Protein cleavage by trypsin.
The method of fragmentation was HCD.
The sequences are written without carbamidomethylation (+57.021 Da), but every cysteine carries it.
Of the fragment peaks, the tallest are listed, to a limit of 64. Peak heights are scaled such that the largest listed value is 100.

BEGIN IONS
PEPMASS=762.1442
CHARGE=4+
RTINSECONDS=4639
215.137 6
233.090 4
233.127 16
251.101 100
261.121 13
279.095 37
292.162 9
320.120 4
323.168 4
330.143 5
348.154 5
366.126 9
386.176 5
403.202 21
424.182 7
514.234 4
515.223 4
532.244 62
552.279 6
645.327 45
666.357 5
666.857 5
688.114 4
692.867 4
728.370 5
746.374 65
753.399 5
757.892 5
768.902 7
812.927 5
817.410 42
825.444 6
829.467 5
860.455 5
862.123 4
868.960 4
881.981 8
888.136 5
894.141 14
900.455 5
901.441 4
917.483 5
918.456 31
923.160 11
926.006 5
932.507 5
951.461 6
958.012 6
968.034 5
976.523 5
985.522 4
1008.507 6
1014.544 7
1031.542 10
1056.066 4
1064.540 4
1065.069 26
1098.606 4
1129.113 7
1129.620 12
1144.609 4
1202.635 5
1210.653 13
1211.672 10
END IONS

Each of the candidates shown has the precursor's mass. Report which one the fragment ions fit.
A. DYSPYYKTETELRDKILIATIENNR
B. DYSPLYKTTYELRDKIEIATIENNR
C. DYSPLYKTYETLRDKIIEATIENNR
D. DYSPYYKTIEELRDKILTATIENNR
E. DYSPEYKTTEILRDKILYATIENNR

DYSPYYKTIEELRDKILTATIENNR, listed as D. For the b and y ions, the match counts are 14 for A, 10 for B, 11 for C, 19 for D and 10 for E.

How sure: 0.99
What each peak is: [(215.137, "internal-TI"), (233.127, "internal-PY-CO"), (251.101, "a2"), (261.121, "internal-PY"), (279.095, "b2"), (292.162, "internal-YK"), (323.168, "y5++"), (330.143, "internal-YSP-H2O"), (348.154, "internal-YSP"), (366.126, "b3"), (386.176, "y3-NH3"), (403.202, "y3"), (424.182, "internal-PYY"), (514.234, "y4-H2O"), (532.244, "y4"), (552.279, "internal-PYYK"), (645.327, "y5"), (728.370, "y6-H2O"), (746.374, "y6"), (817.410, "y7"), (894.141, "y22+++"), (900.455, "y8-H2O"), (918.456, "y8"), (923.160, "y23+++"), (951.461, "b15++"), (958.012, "y16++"), (1014.544, "y17++"), (1031.542, "y9"), (1056.066, "y18-H2O++"), (1064.540, "b17++"), (1065.069, "y18++"), (1129.113, "y19++"), (1129.620, "y19++ 13C"), (1210.653, "y20++")]